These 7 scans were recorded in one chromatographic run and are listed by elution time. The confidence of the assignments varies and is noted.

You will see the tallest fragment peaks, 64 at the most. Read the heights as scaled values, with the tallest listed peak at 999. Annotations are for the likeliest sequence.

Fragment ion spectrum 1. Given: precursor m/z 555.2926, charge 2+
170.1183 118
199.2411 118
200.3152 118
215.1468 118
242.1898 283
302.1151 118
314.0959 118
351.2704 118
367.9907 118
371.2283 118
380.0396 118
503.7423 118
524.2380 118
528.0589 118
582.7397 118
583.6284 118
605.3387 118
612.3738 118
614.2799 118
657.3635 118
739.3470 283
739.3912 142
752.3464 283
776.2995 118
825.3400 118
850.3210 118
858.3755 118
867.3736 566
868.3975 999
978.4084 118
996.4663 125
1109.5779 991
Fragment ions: 739.3470 is y5, 868.3975 is y6, 242.1898 is b2, 371.2283 is b3, 612.3738 is b5, 1109.5779 is p
Top hit: LKEIQC[Carbamidomethyl]YR
Match confidence: 90%
Error: +0.7 ppm

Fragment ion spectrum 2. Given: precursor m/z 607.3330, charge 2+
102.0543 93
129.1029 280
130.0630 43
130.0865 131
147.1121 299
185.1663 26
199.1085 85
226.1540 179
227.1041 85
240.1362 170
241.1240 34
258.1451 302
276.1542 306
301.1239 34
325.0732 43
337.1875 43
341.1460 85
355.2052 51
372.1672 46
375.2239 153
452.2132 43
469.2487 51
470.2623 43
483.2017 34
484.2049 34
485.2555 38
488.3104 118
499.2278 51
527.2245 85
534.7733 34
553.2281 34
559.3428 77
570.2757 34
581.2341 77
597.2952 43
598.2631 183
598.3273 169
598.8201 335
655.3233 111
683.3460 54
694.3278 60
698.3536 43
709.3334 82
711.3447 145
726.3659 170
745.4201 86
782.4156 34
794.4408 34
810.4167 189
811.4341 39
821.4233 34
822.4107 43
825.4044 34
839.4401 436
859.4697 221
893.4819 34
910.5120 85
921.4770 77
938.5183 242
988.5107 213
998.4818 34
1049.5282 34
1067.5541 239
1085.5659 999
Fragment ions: 147.1121 is y1, 276.1542 is y2, 375.2239 is y3, 488.3104 is y4, 559.3428 is y5, 745.4201 is y6, 859.4697 is y7, 988.5107 is y8, 1085.5659 is y9, 226.1540 is b2, 469.2487 is b4, 655.3233 is b5, 726.3659 is b6, 839.4401 is b7, 938.5183 is b8, 1067.5541 is b9, 129.1029 is y1-H2O, 130.0865 is y1-NH3, 258.1451 is y2-H2O, 534.7733 is y9-NH3^2, 337.1875 is b3-H2O, 452.2132 is b4-NH3, 709.3334 is b6-NH3, 821.4233 is b7-H2O, 822.4107 is b7-NH3, 921.4770 is b8-NH3, 1049.5282 is b9-H2O, 910.5120 is a8, 598.3273 is p-H2O^2, 598.8201 is p-NH3^2, 199.1085 is internal PE-CO, 227.1041 is internal PE, 341.1460 is internal PEN, 372.1672 is internal NWA, 527.2245 is internal PENW, 598.2631 is internal PENWA, 711.3447 is internal PENWAL, 102.0543 is immonium E
Top hit: KPENWALVEK
Match confidence: 99%
Error: +1.0 ppm

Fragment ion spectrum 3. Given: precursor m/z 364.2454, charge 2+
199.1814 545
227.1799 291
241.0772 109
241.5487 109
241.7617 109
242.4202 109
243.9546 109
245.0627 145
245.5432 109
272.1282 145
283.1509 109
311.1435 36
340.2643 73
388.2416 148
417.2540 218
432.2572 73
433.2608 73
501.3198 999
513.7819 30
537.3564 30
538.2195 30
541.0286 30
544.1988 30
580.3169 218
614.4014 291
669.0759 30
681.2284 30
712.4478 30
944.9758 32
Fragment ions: 501.3198 is y5, 614.4014 is y6, 227.1799 is b2, 199.1814 is a2
Top hit: LIGGIVR
Match confidence: 65%
Also possible: none of these - 35%

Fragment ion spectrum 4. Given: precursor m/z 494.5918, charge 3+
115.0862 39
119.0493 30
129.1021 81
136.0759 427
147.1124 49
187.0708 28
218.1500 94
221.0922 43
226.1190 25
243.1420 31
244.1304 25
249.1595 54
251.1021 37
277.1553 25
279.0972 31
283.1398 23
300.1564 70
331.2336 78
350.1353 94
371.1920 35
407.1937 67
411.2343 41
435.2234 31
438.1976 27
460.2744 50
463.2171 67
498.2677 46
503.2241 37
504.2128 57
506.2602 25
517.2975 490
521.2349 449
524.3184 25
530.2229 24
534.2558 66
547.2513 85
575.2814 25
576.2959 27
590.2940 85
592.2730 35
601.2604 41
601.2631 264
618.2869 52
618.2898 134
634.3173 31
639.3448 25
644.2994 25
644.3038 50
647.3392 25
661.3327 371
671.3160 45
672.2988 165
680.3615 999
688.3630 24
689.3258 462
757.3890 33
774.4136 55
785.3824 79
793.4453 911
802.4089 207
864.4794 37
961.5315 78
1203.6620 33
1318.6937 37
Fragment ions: 147.1124 is y1, 218.1500 is y2, 331.2336 is y3, 460.2744 is y4, 517.2975 is y5, 680.3615 is y6, 793.4453 is y7, 864.4794 is y8, 961.5315 is y9, 1203.6620 is y11, 1318.6937 is y12, 279.0972 is b2, 407.1937 is b3, 521.2349 is b4, 618.2869 is b5, 689.3258 is b6, 802.4089 is b7, 129.1021 is y1-H2O, 503.2241 is b4-H2O, 504.2128 is b4-NH3, 601.2604 is b5-NH3, 671.3160 is b6-H2O, 672.2988 is b6-NH3, 785.3824 is b7-NH3, 251.1021 is a2, 590.2940 is a5, 661.3327 is a6, 774.4136 is a7, 187.0708 is internal GE, 221.0922 is internal YG, 244.1304 is internal DK, 249.1595 is internal LY-CO, 277.1553 is internal LY, 283.1398 is internal NPA, 300.1564 is internal GEL, 350.1353 is internal YGE, 371.1920 is internal GELA, 411.2343 is internal KNPA, 463.2171 is internal LYGE, 136.0759 is immonium Y
Top hit: YDKNPALYGELAK
Match confidence: 99%
Error: -1.8 ppm

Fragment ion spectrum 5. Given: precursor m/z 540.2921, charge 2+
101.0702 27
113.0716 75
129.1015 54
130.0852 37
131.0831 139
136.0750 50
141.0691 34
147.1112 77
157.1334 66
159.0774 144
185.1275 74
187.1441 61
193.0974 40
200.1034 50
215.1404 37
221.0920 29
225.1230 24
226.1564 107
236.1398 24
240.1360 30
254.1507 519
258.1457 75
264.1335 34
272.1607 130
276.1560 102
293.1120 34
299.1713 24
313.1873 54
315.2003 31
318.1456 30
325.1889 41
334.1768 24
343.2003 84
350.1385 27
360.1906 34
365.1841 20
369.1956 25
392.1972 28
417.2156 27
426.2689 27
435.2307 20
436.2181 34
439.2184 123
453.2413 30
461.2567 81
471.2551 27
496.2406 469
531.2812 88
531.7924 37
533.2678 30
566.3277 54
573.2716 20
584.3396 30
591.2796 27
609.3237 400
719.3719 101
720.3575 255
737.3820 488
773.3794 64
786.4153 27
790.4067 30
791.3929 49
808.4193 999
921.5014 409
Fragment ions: 147.1112 is y1, 276.1560 is y2, 439.2184 is y3, 496.2406 is y4, 609.3237 is y5, 737.3820 is y6, 369.1956 is y6^2, 808.4193 is y7, 921.5014 is y8, 461.2567 is y8^2, 159.0774 is b2, 272.1607 is b3, 343.2003 is b4, 471.2551 is b5, 584.3396 is b6, 129.1015 is y1-H2O, 130.0852 is y1-NH3, 258.1457 is y2-H2O, 719.3719 is y6-H2O, 720.3575 is y6-NH3, 360.1906 is y6-H2O^2, 790.4067 is y7-H2O, 791.3929 is y7-NH3, 254.1507 is b3-H2O, 325.1889 is b4-H2O, 453.2413 is b5-H2O, 566.3277 is b6-H2O, 786.4153 is b8-H2O, 131.0831 is a2, 315.2003 is a4, 531.2812 is p-H2O^2, 157.1334 is internal LA-CO, 185.1275 is internal LA, 187.1441 is internal TL-CO, 193.0974 is internal GY-CO, 200.1034 is internal AQ, 215.1404 is internal TL, 221.0920 is internal GY, 293.1120 is internal YE, 299.1713 is internal QLG, 313.1873 is internal LAQ, 334.1768 is internal LGY, 426.2689 is internal LAQL, 101.0702 is immonium Q, 136.0750 is immonium Y
Top hit: GTLAQLGYEK
Match confidence: 99%
Error: +3.5 ppm

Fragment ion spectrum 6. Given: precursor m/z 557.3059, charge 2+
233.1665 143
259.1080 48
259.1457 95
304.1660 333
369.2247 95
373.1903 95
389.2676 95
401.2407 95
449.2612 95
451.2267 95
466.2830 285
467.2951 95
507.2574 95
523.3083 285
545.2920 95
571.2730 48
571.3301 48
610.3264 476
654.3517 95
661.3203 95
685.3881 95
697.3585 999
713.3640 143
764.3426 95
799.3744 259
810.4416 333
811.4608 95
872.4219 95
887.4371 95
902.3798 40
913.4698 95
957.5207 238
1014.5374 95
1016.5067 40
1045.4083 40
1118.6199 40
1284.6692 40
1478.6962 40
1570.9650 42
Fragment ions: 369.2247 is y3, 466.2830 is y4, 523.3083 is y5, 610.3264 is y6, 697.3585 is y7, 810.4416 is y8, 957.5207 is y9, 1014.5374 is y10, 304.1660 is b3
Top hit: VGFISSGPPPR
Match confidence: 99%
Error: -0.5 ppm

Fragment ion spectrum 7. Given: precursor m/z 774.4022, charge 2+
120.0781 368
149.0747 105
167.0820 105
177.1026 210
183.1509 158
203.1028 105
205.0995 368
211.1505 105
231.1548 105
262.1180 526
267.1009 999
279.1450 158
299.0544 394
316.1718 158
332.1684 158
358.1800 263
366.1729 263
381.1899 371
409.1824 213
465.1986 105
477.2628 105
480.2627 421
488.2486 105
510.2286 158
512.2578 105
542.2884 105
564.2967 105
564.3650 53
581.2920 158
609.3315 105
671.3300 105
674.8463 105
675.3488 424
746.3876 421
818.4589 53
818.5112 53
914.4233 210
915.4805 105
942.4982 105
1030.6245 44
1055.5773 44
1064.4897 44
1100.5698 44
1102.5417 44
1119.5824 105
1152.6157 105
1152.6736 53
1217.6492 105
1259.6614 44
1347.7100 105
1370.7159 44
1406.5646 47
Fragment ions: 675.3488 is y6, 746.3876 is y7, 1119.5824 is y10, 1347.7100 is y12, 332.1684 is b3, 1102.5417 is y10-NH3, 1370.7159 is y13-CH4SO, 671.3300 is b6-H2O
Top hit: ISMPIM[Oxidation]IAPTAMQK
Match confidence: 90%
Error: -1.5 ppm

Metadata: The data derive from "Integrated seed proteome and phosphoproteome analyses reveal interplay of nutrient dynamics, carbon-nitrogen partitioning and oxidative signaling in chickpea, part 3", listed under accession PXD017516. Organism of origin: Cicer arietinum. Phosphoproteome study of chickpea seeds across three sequential developmental phases (nutrient synthesis, accumulation and utilization), spanning the photoheterotrophic developing seed to mature and germinating seeds. TiO2-enriched phosphopeptides from each phase were analysed in triplicate. Protease used: trypsin. MS/MS acquired on TripleTOF 6600.